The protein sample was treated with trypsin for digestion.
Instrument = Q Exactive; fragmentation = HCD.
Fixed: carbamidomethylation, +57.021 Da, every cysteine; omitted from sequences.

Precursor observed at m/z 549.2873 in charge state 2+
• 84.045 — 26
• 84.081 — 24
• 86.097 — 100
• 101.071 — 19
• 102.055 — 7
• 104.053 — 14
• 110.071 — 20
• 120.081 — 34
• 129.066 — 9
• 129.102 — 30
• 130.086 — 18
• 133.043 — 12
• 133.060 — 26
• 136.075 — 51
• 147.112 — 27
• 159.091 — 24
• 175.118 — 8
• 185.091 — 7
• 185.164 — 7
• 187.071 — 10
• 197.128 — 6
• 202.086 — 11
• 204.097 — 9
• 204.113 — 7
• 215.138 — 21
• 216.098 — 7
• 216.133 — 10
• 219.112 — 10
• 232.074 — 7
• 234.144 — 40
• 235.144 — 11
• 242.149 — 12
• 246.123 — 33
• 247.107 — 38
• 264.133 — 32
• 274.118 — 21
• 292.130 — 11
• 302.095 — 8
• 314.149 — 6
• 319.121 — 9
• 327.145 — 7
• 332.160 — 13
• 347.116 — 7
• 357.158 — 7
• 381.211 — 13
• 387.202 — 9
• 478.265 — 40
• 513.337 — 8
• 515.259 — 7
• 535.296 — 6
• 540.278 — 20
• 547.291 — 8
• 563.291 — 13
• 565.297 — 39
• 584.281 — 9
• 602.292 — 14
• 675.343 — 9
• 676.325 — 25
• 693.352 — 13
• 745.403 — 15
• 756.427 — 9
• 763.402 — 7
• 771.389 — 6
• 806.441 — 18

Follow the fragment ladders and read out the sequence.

The precursor has m/z 549.2873 and charge 2+, which gives a neutral mass of 1096.560 Da.

y ions, from the C-terminus, starting at water plus a proton (19.018):
y1 147.112: +128.094 = K
y2 234.144: +87.032 = S
y3 381.211: +147.067 = F
y4 478.265: +97.054 = P
y5 565.297: +87.032 = S
y6 693.352: +128.055 = Q
y7 806.441: +113.089 = L/I
Last y -> MH+ (whole peptide): 291.13 = a gap, perhaps Q + Y

These steps get as far as [291.13 Da]LQSPFSK, leaving the gaps open. Leu and Ile weigh the same, so both are written L.

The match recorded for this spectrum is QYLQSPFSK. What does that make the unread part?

291.13 = QY (calculated 291.122)
Peptide mass: 1096.555 Da (calculated).

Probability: 99%
Ions assigned: y1 147.112, y2 234.144, y3 381.211, y4 478.265, y5 565.297, y6 693.352, y7 806.441, b2 292.130, y1-H2O 129.102, y1-NH3 130.086, y2-H2O 216.133, y5-H2O 547.291, y6-H2O 675.343, y6-NH3 676.325, b2-H2O 274.118, b3-H2O 387.202, b4-H2O 515.259, b5-H2O 602.292, a1 101.071, a2 264.133, precursor-H2O++ 540.278, int. SP 185.091, int. QS 216.098, int. LQ 242.149, int. SPF-H2O 314.149, int. SPF 332.160, Imm-Q-NH3 84.045, Imm-K-NH3 84.081, Imm-L/I 86.097, Imm-F 120.081, Imm-Y 136.075